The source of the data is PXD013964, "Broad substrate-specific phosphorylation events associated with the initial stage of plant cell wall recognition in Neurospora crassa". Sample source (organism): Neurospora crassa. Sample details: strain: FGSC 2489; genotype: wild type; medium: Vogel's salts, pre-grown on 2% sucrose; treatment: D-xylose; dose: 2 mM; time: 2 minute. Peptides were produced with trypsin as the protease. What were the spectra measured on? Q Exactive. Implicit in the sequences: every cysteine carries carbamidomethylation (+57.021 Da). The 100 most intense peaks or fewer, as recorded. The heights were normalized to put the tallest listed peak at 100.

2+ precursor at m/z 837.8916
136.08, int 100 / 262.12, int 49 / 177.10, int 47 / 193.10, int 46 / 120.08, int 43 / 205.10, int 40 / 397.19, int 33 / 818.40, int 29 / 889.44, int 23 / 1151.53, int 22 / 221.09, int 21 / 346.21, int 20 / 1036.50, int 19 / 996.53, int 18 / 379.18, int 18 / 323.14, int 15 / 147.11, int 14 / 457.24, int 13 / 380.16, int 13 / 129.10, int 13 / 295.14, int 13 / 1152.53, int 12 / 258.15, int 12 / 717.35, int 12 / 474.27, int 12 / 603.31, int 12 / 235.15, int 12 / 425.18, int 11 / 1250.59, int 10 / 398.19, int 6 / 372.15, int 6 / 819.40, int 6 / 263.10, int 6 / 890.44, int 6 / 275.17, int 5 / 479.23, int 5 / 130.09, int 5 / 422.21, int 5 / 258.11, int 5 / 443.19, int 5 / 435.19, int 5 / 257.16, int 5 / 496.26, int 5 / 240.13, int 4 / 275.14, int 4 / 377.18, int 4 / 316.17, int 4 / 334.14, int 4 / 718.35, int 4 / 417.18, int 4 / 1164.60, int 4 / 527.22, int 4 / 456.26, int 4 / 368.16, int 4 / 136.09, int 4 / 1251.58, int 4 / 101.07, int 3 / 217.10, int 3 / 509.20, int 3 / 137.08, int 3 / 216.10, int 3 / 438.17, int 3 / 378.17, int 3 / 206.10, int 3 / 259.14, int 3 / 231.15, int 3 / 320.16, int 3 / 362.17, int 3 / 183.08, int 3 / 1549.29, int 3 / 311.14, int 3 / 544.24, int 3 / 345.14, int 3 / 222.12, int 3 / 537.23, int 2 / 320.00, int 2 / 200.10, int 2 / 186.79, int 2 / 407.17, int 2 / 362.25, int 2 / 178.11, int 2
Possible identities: {"GFGYVDFATNEQAQK": "secure, 99%"}
Elemental formula: C75H107N19O25 | Calculated monoisotopic mass: 1673.7686 Da | Mass error: +0.1 ppm | Organism: Neurospora crassa
Fragment matches: 101.07: Imm-Q, 120.08: Imm-F, 129.10: y1-H2O, 130.09: y1-NH3, 136.08: Imm-Y, 137.08: Imm-Y iso1, 147.11: y1, 177.10: a2, 178.11: a2 iso1, 193.10: internal GY-CO, 200.10: internal QA, 205.10: b2, 206.10: b2 iso1, 216.10: internal TN, 221.09: internal GY, 257.16: y2-H2O, 258.11: internal EQ, 258.15: y2-NH3, 262.12: b3, 263.10: internal DF, 275.17: y2, 320.16: internal GYV, 334.14: internal DFA, 345.14: internal TNE, 346.21: y3, 362.17: internal VDF, 368.16: internal FGY, 372.15: internal NEQ, 378.17: internal YVD, 397.19: a4, 398.19: a4 iso1, 407.17: b4-H2O, 425.18: b4, 443.19: internal NEQA, 456.26: y4-H2O, 457.24: y4-NH3, 474.27: y4, 603.31: y5, 717.35: y6, 718.35: y6 iso1, 818.40: y7, 889.44: y8, 890.44: y8 iso1, 1036.50: y9, 1151.53: y10, 1152.53: y10 iso1, 1250.59: y11